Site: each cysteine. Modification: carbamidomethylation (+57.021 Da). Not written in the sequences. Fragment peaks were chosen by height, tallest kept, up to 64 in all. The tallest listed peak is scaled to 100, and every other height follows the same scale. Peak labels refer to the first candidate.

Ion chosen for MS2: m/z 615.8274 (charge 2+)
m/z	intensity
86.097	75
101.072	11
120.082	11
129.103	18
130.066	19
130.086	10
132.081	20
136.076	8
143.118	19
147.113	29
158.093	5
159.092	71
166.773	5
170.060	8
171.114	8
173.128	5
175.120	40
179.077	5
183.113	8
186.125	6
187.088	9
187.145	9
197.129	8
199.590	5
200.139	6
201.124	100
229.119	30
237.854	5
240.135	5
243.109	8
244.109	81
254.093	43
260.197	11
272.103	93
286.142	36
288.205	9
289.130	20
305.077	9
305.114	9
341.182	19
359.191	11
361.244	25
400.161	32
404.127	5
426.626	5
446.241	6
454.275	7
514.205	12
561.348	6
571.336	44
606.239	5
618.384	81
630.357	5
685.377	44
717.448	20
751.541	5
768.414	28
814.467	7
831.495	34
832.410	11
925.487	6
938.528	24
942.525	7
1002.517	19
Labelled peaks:
| m/z | ion |
|---|---|
| 201.124 | SL internal |
| 272.103 | b2 |
| 244.109 | a2 |
| 618.384 | y6 |
| 86.097 | Imm-L/I |
| 159.092 | Imm-W |
| 254.093 | b2-18 |
| 831.495 | y8 |
| 400.161 | b3 |
| 147.113 | y1 |
| 361.244 | y3 |
| 717.448 | y7 |
| 129.103 | y1-18 |
| 514.205 | b4 |
| 359.191 | GSLT internal |
| 101.072 | Imm-Q |
| 260.197 | y2 |
| 130.086 | y1-17 |
| 183.113 | SL-18 internal |
| 243.109 | QN internal |
| 814.467 | y8-17 |
| 942.525 | y9-17 |
| 173.128 | SL-28 internal |
Rank 1: [Formyl]-GWQNVGSLTIK
Est. probability: 85%
Error: -0.2 ppm; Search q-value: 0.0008; Species: Sordaria macrospora; Neutral mass: 1229.640 Da; Residues whose order the peaks leave open: G1-W2, G6-L8

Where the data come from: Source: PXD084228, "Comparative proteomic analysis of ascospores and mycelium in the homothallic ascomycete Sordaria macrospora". The biological material was derived from Sordaria macrospora. Conditions of this sample: genotype: wild type; medium: SWG medium. Proteolytic enzyme: trypsin. Precursors were fragmented using HCD; instrument: Q Exactive HF.